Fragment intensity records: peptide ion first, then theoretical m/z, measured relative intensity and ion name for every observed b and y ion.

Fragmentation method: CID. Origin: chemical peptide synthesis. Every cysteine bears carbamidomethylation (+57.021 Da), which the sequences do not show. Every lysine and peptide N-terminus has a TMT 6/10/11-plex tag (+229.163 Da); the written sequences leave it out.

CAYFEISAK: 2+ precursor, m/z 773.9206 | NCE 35
* [376.276:1.000] [y1]
* [388.739:0.030] [y5++]
* [390.201:0.420] [b1]
* [447.313:0.280] [y2]
* [461.238:0.390] [b2]
* [462.274:0.040] [y6++]
* [534.345:0.640] [y3]
* [543.805:0.080] [y7++]
* [579.324:0.020] [y8++]
* [624.301:0.780] [b3]
* [647.429:0.660] [y4]
* [776.472:0.020] [y5]
* [900.412:0.960] [b5]
* [923.540:0.720] [y6]
* [1013.496:0.460] [b6]
* [1086.603:0.410] [y7]
* [1100.528:0.220] [b7]
* [1157.640:0.360] [y8]
* [1171.566:0.240] [b8]

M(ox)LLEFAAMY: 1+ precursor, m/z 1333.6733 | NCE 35
* [490.290:0.020] [b2]
* [603.374:0.070] [b3]
* [732.416:0.190] [b4]
* [879.485:0.260] [b5]
* [950.522:0.470] [b6]
* [957.475:0.800] [y8]
* [1021.559:1.000] [b7]
* [1152.599:0.900] [b8]

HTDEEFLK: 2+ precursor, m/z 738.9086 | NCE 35
* [367.229:0.150] [b1]
* [376.276:0.320] [y1]
* [468.277:0.050] [b2]
* [489.360:0.150] [y2]
* [505.274:0.020] [y6++]
* [583.304:0.880] [b3]
* [636.428:0.300] [y3]
* [712.346:0.130] [b4]
* [765.471:0.220] [y4]
* [841.389:0.210] [b5]
* [894.513:1.000] [y5]
* [988.457:0.150] [b6]
* [1009.540:0.200] [y6]
* [1101.541:0.270] [b7]
* [1110.588:0.490] [y7]

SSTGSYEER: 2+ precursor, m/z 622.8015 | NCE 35
* [175.119:0.020] [y1]
* [304.162:0.770] [y2]
* [317.202:0.020] [b1]
* [404.234:0.050] [b2]
* [464.704:0.020] [y8++]
* [505.282:0.080] [b3]
* [562.303:0.170] [b4]
* [596.267:0.080] [y4]
* [649.335:0.110] [b5]
* [683.299:0.020] [y5]
* [740.321:0.070] [y6]
* [812.399:0.230] [b6]
* [841.369:0.060] [y7]
* [928.401:0.080] [y8]
* [941.441:1.000] [b7]
* [1070.484:0.300] [b8]

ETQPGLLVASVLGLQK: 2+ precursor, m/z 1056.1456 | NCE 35
* [359.213:0.130] [b1]
* [376.276:0.140] [y1]
* [460.260:0.160] [b2]
* [504.334:0.120] [y2]
* [588.319:0.680] [b3]
* [617.418:0.110] [y3]
* [674.440:0.540] [y4]
* [685.372:0.020] [b4]
* [742.393:0.160] [b5]
* [762.490:0.020] [y13++]
* [787.524:0.460] [y5]
* [855.477:0.440] [b6]
* [886.592:0.130] [y6]
* [968.561:0.460] [b7]
* [973.624:0.350] [y7]
* [1044.661:0.340] [y8]
* [1067.630:0.260] [b8]
* [1138.667:0.210] [b9]
* [1143.730:0.430] [y9]
* [1225.699:0.120] [b10]
* [1256.814:0.360] [y10]
* [1324.767:0.080] [b11]
* [1369.898:0.070] [y11]
* [1426.919:0.050] [y12]
* [1437.851:0.180] [b12]
* [1494.873:0.070] [b13]
* [1523.972:1.000] [y13]
* [1607.957:0.090] [b14]
* [1652.031:0.040] [y14]
* [1736.016:0.090] [b15]
* [1753.078:0.100] [y15]

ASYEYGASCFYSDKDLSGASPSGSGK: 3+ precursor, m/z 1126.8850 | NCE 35
* [376.276:0.030] [y1]
* [388.239:0.050] [b2]
* [433.297:0.060] [y2]
* [520.329:0.030] [y3]
* [532.283:0.010] [y10++]
* [551.303:0.070] [b3]
* [577.351:0.090] [y4]
* [588.825:0.020] [y11++]
* [646.338:0.010] [y12++]
* [664.383:0.050] [y5]
* [680.345:0.250] [b4]
* [761.435:0.570] [y6]
* [824.967:1.000] [y13++]
* [843.409:0.120] [b5]
* [848.468:0.280] [y7]
* [882.481:0.080] [y14++]
* [900.430:0.110] [b6]
* [919.505:0.080] [y8]
* [925.997:0.180] [y15++]
* [971.467:0.170] [b7]
* [976.526:0.230] [y9]
* [1007.528:0.140] [y16++]
* [1044.493:0.130] [b14++]
* [1058.499:0.110] [b8]
* [1063.558:0.320] [y10]
* [1081.062:0.150] [y17++]
* [1102.006:0.680] [b15++]
* [1158.548:0.260] [b16++]
* [1161.078:0.080] [y18++]
* [1176.642:0.530] [y11]
* [1202.064:0.200] [b17++]
* [1204.594:0.220] [y19++]
* [1218.530:0.060] [b9]
* [1230.575:0.210] [b18++]
* [1240.112:0.040] [y20++]
* [1266.094:0.410] [b19++]
* [1268.623:0.150] [y21++]
* [1291.669:0.150] [y12]
* [1309.610:0.510] [b20++]
* [1350.155:0.220] [y22++]
* [1358.136:0.010] [b21++]
* [1365.598:0.080] [b10]
* [1401.652:0.130] [b22++]
* [1414.676:0.130] [y23++]
* [1430.163:0.030] [b23++]
* [1473.679:0.110] [b24++]
* [1496.208:0.060] [y24++]
* [1502.190:0.070] [b25++]
* [1528.662:0.090] [b11]
* [1539.724:0.260] [y25++]
* [1615.694:0.050] [b12]
* [1648.927:0.060] [y13]
* [1730.721:0.530] [b13]
* [1763.954:0.020] [y14]
* [1850.986:0.030] [y15]

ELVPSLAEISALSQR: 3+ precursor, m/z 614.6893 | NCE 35
* [175.119:0.020] [y1]
* [287.669:0.010] [y5++]
* [303.178:0.150] [y2]
* [359.213:0.040] [b1]
* [387.727:0.040] [y7++]
* [390.210:0.560] [y3]
* [472.297:0.040] [b2]
* [487.767:0.070] [y9++]
* [503.294:0.320] [y4]
* [544.309:0.040] [y10++]
* [571.365:0.310] [b3]
* [574.331:0.260] [y5]
* [661.363:1.000] [y6]
* [668.418:0.010] [b4]
* [685.886:0.040] [y13++]
* [742.428:0.060] [y14++]
* [755.450:0.030] [b5]
* [774.447:0.100] [y7]
* [868.534:0.060] [b6]
* [903.489:0.050] [y8]
* [939.571:0.050] [b7]
* [974.527:0.030] [y9]
* [1068.614:0.050] [b8]

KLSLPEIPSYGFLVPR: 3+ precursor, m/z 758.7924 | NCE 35
* [272.172:0.020] [y2]
* [294.218:0.020] [b1++]
* [350.760:0.030] [b2++]
* [371.240:0.020] [y3]
* [394.276:0.250] [b3++]
* [450.818:0.310] [b4++]
* [484.324:0.050] [y4]
* [499.344:0.040] [b5++]
* [518.285:0.070] [y9++]
* [563.865:1.000] [b6++]
* [574.827:0.030] [y10++]
* [587.428:0.050] [b1]
* [620.407:0.780] [b7++]
* [631.393:0.050] [y5]
* [639.348:0.030] [y11++]
* [668.934:0.070] [b8++]
* [687.874:0.060] [y12++]
* [688.414:0.160] [y6]
* [700.512:0.030] [b2]
* [712.450:0.040] [b9++]
* [744.417:0.080] [y13++]
* [787.544:0.070] [b3]
* [793.982:0.030] [b10++]
* [822.492:0.070] [b11++]
* [844.475:0.020] [y15++]
* [851.477:0.090] [y7]
* [896.026:0.060] [b12++]
* [900.628:0.170] [b4]
* [938.509:0.090] [y8]
* [952.568:0.060] [b13++]
* [1002.103:0.030] [b14++]
* [1035.562:0.800] [y9]
* [1050.629:0.030] [b15++]
* [1126.724:0.060] [b6]
* [1148.646:0.060] [y10]
* [1239.808:0.120] [b7]
* [1277.689:0.020] [y11]
* [1374.742:0.160] [y12]
* [1487.826:0.010] [y13]

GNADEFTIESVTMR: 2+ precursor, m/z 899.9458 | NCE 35
* [287.192:0.030] [b1]
* [306.159:0.020] [y2]
* [401.235:0.120] [b2]
* [407.207:0.030] [y3]
* [418.221:0.010] [y7++]
* [472.272:0.090] [b3]
* [506.276:0.050] [y4]
* [587.299:1.000] [b4]
* [593.308:0.580] [y5]
* [606.800:0.020] [y10++]
* [699.832:0.020] [y12++]
* [716.341:0.380] [b5]
* [722.350:0.130] [y6]
* [756.854:0.010] [y13++]
* [835.434:0.200] [y7]
* [863.410:0.220] [b6]
* [936.482:0.130] [y8]
* [964.457:0.210] [b7]
* [1077.541:0.170] [b8]
* [1083.550:0.320] [y9]
* [1206.584:0.360] [b9]
* [1212.593:0.830] [y10]
* [1293.616:0.080] [b10]
* [1327.620:0.130] [y11]
* [1392.684:0.040] [b11]
* [1398.657:0.070] [y12]
* [1493.732:0.070] [b12]
* [1512.700:0.050] [y13]
* [1624.773:0.030] [b13]

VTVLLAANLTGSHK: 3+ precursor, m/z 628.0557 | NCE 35
* [257.171:0.442] [y2++]
* [300.687:0.209] [y3++]
* [329.239:0.384] [b1]
* [376.276:0.802] [y1]
* [379.722:0.372] [y5++]
* [430.286:0.023] [b2]
* [436.264:0.244] [y6++]
* [493.285:0.209] [y7++]
* [513.335:0.838] [y2]
* [528.804:0.093] [y8++]
* [529.355:0.256] [b3]
* [564.322:0.337] [y9++]
* [600.367:0.605] [y3]
* [620.864:0.081] [y10++]
* [642.439:0.651] [b4]
* [657.388:0.907] [y4]
* [677.406:0.047] [y11++]
* [726.940:0.023] [y12++]
* [753.946:0.291] [b13++]
* [755.523:0.698] [b5]
* [758.436:1.000] [y5]
* [777.464:0.186] [y13++]
* [826.560:0.419] [b6]
* [871.520:0.128] [y6]
* [897.597:0.267] [b7]
* [985.563:0.093] [y7]
* [1011.640:0.267] [b8]
* [1056.600:0.058] [y8]
* [1124.724:0.093] [b9]
* [1127.637:0.012] [y9]
* [1225.772:0.023] [b10]
* [1282.793:0.012] [b11]
* [1353.805:0.012] [y11]
* [1369.825:0.023] [b12]

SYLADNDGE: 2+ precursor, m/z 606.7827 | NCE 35
* [205.082:0.130] [y2]
* [317.202:0.050] [b1]
* [320.109:0.100] [y3]
* [434.152:0.120] [y4]
* [480.266:0.220] [b2]
* [549.179:0.430] [y5]
* [593.350:0.660] [b3]
* [620.216:0.250] [y6]
* [664.387:1.000] [b4]
* [733.300:0.130] [y7]
* [779.414:0.450] [b5]
* [893.457:0.260] [b6]
* [896.363:0.030] [y8]
* [1008.484:0.400] [b7]
* [1065.505:0.190] [b8]

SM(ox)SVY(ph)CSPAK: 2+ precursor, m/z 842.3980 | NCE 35
* [317.202:0.230] [b1]
* [376.276:0.750] [y1]
* [447.313:0.120] [y2]
* [464.238:0.280] [b2]
* [517.733:0.010] [y6++]
* [544.366:1.000] [y3]
* [551.270:0.150] [b3]
* [567.267:0.020] [y7++]
* [610.783:0.020] [y8++]
* [631.398:0.330] [y4]
* [650.338:0.320] [b4]
* [684.301:0.060] [y9++]
* [791.428:0.340] [y5]
* [893.368:0.140] [b5]
* [1034.458:0.550] [y6]
* [1053.398:0.170] [b6]
* [1133.526:0.280] [y7]
* [1140.430:0.140] [b7]
* [1220.558:0.580] [y8]
* [1237.483:0.040] [b8]
* [1308.520:0.340] [b9]
* [1367.594:0.110] [y9]

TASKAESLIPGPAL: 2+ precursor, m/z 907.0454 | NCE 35
* [300.192:0.040] [y3]
* [357.213:0.020] [y4]
* [454.266:0.450] [y5]
* [489.287:0.010] [b3]
* [567.350:0.060] [y6]
* [623.874:0.150] [b8++]
* [662.906:0.010] [y11++]
* [680.434:0.460] [y7]
* [728.942:0.040] [b10++]
* [741.940:0.020] [y13++]
* [757.453:0.080] [b11++]
* [767.466:0.010] [y8]
* [805.980:0.100] [b12++]
* [841.498:0.250] [b13++]
* [846.545:0.020] [b4]
* [1046.625:0.030] [b6]
* [1133.657:0.010] [b7]
* [1246.741:0.130] [b8]
* [1359.825:1.000] [b9]